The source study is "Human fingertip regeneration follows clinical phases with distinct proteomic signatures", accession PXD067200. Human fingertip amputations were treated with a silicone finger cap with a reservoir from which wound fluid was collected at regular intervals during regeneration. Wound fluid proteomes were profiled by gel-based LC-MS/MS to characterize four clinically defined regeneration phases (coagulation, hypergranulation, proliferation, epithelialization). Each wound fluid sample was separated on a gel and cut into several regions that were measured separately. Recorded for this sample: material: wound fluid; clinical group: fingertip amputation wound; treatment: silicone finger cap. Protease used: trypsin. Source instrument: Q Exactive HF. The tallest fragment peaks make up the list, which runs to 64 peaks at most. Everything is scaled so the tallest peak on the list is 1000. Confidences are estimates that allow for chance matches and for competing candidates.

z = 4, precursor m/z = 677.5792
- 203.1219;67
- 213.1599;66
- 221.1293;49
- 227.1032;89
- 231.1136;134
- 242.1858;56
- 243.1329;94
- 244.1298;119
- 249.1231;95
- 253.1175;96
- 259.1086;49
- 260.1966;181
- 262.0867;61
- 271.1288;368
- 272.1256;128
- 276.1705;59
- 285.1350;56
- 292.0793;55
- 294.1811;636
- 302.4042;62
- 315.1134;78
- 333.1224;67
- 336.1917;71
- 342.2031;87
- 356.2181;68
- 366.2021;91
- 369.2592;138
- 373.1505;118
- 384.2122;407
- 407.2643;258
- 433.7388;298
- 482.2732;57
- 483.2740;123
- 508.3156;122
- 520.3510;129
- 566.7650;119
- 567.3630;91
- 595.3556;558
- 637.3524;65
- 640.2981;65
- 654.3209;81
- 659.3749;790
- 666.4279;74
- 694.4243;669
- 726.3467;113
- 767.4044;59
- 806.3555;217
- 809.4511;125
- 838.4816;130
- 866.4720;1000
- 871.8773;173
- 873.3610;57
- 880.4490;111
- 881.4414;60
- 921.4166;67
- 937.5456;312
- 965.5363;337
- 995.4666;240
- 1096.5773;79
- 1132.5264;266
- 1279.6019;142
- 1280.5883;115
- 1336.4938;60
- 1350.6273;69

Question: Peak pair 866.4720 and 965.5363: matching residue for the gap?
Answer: Gap: 99.0643 | Match: valine (V) | Residue mass: 99.0684

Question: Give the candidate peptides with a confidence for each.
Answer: LVRPEVD[Carbamidomethyl]VMC[Carbamidomethyl]TAFHDNEETFLK - very likely

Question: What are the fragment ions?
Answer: int(VM-CO) 203.1219; b2 213.1599; int(TF-CO) 221.1293; int(PE) 227.1032; int(VM) 231.1136; y2-H2O 242.1858; int(VD[Carbamidomethyl]-CO) 244.1298; int(TF) 249.1231; y2 260.1966; int(C[Carbamidomethyl]T) 262.0867; int(VD[Carbamidomethyl]) 272.1256; int(FH) 285.1350; int(MC[Carbamidomethyl]) 292.0793; int(C[Carbamidomethyl]TA-H2O) 315.1134; int(C[Carbamidomethyl]TA) 333.1224; b3 369.2592; y3 407.2643; b7++ 433.7388; int(VRPE) 482.2732; b8++ 483.2740; y4 508.3156; y9++ 566.7650; a5 567.3630; b5 595.3556; y5 637.3524; y10++ 640.2981; a6 666.4279; b6 694.4243; y12++ 726.3467; y13++ 806.3555; a7 838.4816; b7 866.4720; y14++ 871.8773; y7 880.4490; y15++ 921.4166; a8 937.5456; b8 965.5363; y8 995.4666; b9 1096.5773; y9 1132.5264; y10 1279.6019; y11 1350.6273

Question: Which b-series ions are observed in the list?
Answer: b2, b3, b5, b6, b7, b8 and b9.